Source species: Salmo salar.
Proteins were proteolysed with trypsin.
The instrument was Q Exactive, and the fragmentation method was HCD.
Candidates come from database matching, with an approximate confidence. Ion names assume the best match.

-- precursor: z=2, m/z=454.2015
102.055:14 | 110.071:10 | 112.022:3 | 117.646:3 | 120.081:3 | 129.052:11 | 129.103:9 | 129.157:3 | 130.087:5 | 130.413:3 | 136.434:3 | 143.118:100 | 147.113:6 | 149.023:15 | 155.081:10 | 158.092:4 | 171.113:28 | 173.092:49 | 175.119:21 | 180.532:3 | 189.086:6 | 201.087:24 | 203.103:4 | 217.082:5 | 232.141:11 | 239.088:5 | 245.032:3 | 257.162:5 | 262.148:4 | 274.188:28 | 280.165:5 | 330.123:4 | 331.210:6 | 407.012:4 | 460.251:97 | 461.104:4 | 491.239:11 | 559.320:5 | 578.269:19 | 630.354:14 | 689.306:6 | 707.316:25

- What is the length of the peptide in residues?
  A total of 8 residues.

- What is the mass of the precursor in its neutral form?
  The value is 906.388 Da, the product of (m/z − 1.00728) and 2.

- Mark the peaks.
  175.119	y1+ +R
232.141	y2+ +G
331.210	y3+ +V
491.239	y4+ +C[Carbamidomethyl]
578.269	y5+ +S
707.316	y6+ +E
201.087	b2+ +AE
158.092	y1-NH3+
689.306	y6-H2O+
173.092	a2+
102.055	E immonium

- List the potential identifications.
  AEESC[Carbamidomethyl]VGR (firm)

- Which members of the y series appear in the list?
  y1, y2, y3, y4, y5 and y6.

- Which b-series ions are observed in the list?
  b2.

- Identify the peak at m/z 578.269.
  m/z 578.269: y5+, the last 5 residues (SCVGR), charge 1+.

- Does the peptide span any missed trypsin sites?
  No missed sites.